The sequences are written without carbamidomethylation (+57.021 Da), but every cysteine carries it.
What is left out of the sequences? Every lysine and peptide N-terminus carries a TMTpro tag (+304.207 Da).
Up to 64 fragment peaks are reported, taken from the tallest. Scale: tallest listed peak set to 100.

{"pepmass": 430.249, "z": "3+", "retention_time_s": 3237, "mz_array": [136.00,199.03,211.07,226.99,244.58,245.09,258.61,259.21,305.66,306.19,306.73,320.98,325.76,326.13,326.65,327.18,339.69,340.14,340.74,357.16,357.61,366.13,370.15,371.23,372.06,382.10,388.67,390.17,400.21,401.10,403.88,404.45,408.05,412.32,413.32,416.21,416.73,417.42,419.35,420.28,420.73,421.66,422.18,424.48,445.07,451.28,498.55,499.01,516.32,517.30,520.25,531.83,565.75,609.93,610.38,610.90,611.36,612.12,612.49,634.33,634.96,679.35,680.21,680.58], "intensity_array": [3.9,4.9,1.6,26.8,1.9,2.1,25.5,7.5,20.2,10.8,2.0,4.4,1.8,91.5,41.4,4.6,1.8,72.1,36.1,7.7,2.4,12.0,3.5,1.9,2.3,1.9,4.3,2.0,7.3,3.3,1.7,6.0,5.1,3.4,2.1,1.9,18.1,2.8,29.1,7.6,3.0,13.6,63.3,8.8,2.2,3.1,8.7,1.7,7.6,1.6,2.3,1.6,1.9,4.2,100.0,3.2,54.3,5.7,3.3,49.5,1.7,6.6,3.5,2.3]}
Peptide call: NPYPLPQR
Confidence in the match: strong, 90%
Next best: -
Intensity explained: 23%
Bonds covered: 4 of 7
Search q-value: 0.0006
Protein match: L-lysine N6-monooxygenase MbtG (KY5_1976c, A0A291Q6C8)
Position in protein: 439-446
Stretches of unproven order: P4-L5, P6-R8
Peaks accounted for:
m/z 400.21: y3 +PQR
m/z 610.38: y5 +PL
m/z 305.66: y5^2
m/z 419.35: b1 +N
m/z 516.32: b2 +P
m/z 679.35: b3 +Y
m/z 424.48: p-H2O^3
m/z 136.00: imm. Y
m/z 420.28: b1 isotope
m/z 517.30: b2 isotope
m/z 680.21: b3 isotope

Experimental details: Taxonomy: Streptomyces formicae. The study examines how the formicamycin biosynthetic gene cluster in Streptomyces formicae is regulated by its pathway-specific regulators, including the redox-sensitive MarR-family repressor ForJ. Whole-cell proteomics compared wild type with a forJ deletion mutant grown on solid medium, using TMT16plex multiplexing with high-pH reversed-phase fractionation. The sample: material: whole-cell biomass; medium: SFM agar; time: 5 days growth. Protease for the digest: trypsin. Setup: Orbitrap Eclipse, CID. Fragments were measured at unit resolution, so match them within 0.5 m/z.